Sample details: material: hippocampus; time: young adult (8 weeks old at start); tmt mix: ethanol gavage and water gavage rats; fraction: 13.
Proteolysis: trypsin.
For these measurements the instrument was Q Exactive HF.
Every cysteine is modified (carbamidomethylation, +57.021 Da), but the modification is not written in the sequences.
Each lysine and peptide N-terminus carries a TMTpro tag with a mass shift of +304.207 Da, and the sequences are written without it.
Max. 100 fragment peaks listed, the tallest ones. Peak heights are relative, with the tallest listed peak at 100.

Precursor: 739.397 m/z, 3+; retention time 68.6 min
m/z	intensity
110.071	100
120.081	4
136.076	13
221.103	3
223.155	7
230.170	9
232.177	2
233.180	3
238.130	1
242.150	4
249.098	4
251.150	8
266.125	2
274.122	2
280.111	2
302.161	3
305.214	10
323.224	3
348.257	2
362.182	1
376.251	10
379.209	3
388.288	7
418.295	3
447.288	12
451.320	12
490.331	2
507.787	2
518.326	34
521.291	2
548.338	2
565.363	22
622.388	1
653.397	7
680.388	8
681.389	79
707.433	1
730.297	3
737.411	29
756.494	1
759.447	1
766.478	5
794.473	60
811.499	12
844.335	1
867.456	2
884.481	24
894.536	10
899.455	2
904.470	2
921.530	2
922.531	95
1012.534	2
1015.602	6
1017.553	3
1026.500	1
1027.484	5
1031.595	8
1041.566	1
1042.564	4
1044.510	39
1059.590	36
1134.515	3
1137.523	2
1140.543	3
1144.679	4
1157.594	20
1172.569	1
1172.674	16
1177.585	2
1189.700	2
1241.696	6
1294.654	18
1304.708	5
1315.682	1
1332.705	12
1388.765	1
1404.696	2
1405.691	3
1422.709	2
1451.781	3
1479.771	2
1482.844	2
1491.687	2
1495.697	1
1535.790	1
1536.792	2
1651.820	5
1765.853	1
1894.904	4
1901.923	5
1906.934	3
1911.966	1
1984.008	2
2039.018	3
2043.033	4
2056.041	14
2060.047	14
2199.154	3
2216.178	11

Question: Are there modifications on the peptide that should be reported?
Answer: Modifications to report: none.

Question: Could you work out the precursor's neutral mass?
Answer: Multiplying (m/z − 1.00728) by 3 gives a neutral mass of 2215.169 Da.

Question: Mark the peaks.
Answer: y1 = 451.32 | y2 = 565.36 | y3 = 680.39 | y4 = 737.41 | y5 = 884.48 | y6 = 1044.51 | y7 = 1157.59 | y8 = 1294.65 | y9 = 1422.71 | y10 = 1535.79 | b1 = 376.25 | b2 = 447.29 | b3 = 518.33 | b4 = 681.39 | b5 = 794.47 | b6 = 922.53 | b7 = 1059.59 | b8 = 1172.67 | b9 = 1332.71 | b10 = 1479.77 | b11 = 1536.79 | b12 = 1651.82 | b13 = 1765.85 | y2-NH3 = 548.34 | y5-NH3 = 867.46 | y6-H2O = 1026.50 | y6-NH3 = 1027.48 | y9-H2O = 1404.70 | y9-NH3 = 1405.69 | b7-NH3 = 1042.56 | b7-H2O²⁺ = 521.29 | b9-NH3 = 1315.68 | a1 = 348.26 | a3 = 490.33 | a4 = 653.40 | a5 = 766.48 | a6 = 894.54 | a7 = 1031.60 | a8 = 1144.68 | a9 = 1304.71 | a10 = 1451.78 | precursor = 2216.18 | internal HL-CO = 223.16 | internal QH-CO = 238.13 | internal LQ = 242.15 | internal HL = 251.15 | internal QH = 266.13 | internal LC = 274.12 | internal LQH = 379.21 | immonium H = 110.07 | immonium F = 120.08 | immonium Y = 136.08 | intact tag = 305.21

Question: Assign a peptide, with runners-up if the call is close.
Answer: AAAYLQHLCFGDNK (prob. 99%)

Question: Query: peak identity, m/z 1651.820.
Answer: The ion observed at m/z 1651.820 is b12. It represents the first 12 residues (AAAYLQHLCFGD), charge 1+.